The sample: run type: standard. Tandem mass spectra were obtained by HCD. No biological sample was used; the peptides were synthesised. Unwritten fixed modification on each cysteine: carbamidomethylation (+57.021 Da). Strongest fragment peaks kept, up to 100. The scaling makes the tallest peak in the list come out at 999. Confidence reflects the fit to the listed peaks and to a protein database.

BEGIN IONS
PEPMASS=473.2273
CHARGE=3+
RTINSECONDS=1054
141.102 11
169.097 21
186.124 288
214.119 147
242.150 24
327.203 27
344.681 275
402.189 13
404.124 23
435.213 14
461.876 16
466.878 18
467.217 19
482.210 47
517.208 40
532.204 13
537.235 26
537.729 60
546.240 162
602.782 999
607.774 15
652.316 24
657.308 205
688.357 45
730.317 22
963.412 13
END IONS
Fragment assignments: 688.357: y_5 | 344.681: y_5++ | 963.412: y_7 +CD | 482.210: y_7++ | 546.240: y_8++ +Q | 602.782: y_9++ +I | 402.189: y_9+++ | 652.316: y_10++ +V | 435.213: y_10+++ | 214.119: b_2 +NV | 327.203: b_3 +I | 730.317: b_6 +QCD | 537.235: y_8-H2O++ | 537.729: y_8-NH3++ | 186.124: a_2 | 242.150: IQ internal | 404.124: QCD internal | 517.208: IQCD internal
Likeliest peptide: NVIQCDPRQCK
Reliability: 99%
Molecular formula: C56H96N20O19S2 | Calculated mass: 1416.6602 Da | Precursor error: -0.1 ppm | Intensity explained: 88% | Bonds covered: 5 of 10 | Neutral mass: 1416.660 Da | Residues the ladder does not order: C5-D6, P7-K11